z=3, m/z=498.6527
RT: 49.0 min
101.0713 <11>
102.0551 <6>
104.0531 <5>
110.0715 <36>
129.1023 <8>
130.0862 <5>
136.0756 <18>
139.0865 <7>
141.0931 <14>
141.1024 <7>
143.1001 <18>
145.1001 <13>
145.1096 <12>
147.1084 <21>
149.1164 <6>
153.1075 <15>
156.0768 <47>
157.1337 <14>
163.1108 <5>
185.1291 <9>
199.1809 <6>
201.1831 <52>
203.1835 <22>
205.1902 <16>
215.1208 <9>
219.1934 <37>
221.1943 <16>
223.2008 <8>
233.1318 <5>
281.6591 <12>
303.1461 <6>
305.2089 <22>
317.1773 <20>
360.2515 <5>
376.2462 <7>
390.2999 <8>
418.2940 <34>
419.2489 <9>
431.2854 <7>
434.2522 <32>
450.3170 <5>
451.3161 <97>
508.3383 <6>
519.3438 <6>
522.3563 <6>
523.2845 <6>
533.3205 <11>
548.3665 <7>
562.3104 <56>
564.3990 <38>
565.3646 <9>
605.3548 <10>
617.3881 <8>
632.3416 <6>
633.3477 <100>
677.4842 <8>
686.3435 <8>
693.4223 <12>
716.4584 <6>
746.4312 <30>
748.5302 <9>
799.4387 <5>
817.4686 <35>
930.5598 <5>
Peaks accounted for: y1 +K(itraq8) = 451.3161, y2 +L = 564.3990, y3 +L = 677.4842, b1 +(itraq8)-E = 434.2522, b2 +Q = 562.3104, b3 +A = 633.3477, b4 +I = 746.4312, b5 +A = 817.4686, b6 +L = 930.5598, a3 = 605.3548, imm. Q = 101.0713, imm. E = 102.0551, cleaved tag = 305.2089
Suggested sequence: (itraq8)-EQAIALLK(itraq8), 0.99
Mods: an iTRAQ 8-plex tag on the N-terminus and an iTRAQ 8-plex tag on K8
Elemental formula: C54[13C]14H120N16[15N]2O18
Calculated monoisotopic mass: 1492.9438 Da
Error: -5.1 ppm
Cleavages seen: 7 of 7
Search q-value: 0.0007
Protein match: Tensin-1 (TNS1, Q9HBL0)
Location: 1575-1582
Protein's organism: Homo sapiens
Precursor neutral mass: 1492.936 Da
Order not shown by the fragments: none

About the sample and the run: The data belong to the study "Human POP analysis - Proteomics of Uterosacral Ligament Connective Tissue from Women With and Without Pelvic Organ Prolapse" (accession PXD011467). Material from Homo sapiens was analysed. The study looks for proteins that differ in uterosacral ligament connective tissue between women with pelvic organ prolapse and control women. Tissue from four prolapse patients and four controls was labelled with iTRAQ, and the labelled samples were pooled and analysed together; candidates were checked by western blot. Conditions of this sample: material: uterosacral ligament connective tissue. The protease used was trypsin. Data acquired on Q Exactive.